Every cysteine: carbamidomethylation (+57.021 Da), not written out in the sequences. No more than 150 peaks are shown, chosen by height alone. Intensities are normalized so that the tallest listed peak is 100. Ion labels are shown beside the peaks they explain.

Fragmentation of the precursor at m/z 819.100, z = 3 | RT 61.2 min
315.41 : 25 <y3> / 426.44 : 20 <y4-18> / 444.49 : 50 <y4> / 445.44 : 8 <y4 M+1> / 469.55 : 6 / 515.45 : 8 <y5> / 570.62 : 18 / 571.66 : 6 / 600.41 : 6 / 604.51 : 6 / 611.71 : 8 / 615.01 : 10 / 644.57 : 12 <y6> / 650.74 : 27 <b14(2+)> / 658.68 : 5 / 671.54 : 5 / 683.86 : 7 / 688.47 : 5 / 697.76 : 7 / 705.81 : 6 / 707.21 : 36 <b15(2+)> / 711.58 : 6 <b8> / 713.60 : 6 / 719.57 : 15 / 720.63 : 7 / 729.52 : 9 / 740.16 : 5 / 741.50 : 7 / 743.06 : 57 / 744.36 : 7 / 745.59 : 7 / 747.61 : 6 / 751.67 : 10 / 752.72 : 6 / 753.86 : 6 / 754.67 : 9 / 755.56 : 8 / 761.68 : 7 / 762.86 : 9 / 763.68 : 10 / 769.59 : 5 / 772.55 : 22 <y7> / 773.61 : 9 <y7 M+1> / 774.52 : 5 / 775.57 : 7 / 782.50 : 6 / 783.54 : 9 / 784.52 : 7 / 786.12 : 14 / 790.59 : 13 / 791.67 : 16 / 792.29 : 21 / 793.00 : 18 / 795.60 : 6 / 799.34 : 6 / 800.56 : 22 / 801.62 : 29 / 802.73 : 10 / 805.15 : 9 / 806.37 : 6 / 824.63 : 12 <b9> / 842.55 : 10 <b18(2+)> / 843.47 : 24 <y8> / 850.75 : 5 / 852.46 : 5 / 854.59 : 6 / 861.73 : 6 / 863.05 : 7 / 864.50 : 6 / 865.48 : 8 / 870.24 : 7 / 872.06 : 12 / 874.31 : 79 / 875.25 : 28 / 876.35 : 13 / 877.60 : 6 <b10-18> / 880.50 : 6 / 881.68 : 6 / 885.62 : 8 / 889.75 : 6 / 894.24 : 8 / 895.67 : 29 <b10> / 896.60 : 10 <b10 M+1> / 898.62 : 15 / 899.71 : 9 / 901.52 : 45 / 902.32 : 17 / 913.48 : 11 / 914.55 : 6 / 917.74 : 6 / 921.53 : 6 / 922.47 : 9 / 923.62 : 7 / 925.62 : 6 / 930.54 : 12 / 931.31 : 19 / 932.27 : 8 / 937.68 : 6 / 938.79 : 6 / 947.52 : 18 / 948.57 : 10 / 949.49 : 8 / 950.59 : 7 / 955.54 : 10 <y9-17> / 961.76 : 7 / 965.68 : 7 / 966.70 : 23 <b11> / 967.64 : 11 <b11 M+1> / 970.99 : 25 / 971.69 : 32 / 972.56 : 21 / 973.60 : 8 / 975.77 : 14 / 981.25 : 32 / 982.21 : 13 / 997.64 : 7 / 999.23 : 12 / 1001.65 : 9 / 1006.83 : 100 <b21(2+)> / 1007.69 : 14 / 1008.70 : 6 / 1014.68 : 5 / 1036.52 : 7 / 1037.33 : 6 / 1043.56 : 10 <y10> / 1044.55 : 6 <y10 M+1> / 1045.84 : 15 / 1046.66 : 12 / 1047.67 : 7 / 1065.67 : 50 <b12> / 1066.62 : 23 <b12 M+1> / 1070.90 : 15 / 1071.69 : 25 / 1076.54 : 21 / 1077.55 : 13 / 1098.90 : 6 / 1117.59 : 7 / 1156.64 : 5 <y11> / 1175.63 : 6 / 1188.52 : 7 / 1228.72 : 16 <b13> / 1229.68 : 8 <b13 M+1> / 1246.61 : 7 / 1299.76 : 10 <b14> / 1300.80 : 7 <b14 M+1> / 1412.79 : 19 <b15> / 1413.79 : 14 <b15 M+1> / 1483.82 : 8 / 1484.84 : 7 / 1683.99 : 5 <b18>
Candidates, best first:
* AAAGLQQALAAVYALAEAQEAEPAK | very strong, 99%
PTMs: none
Chemical formula: C108H175N29O36
Monoisotopic mass: 2454.2755 Da
Explained intensity: 32%
Bond coverage: 14 of 24
From protein: Methyl-accepting transducer domain-containing protein (CHLRE_07g334900v5, A0A2K3DK43)
Protein positions: 467-491
Organism: Chlamydomonas reinhardtii
Residues the ladder does not order: A1-A8, A16-E17, P23-K25

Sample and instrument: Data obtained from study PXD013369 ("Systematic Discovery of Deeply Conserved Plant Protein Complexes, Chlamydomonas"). Derived from Chlamydomonas reinhardtii. Recorded for this sample: run type: fraction series; material: whole cells; fraction: 50. Proteins were proteolysed with trypsin. Spectra were acquired by CID fragmentation. Expect fragment mass errors of up to 0.5 m/z.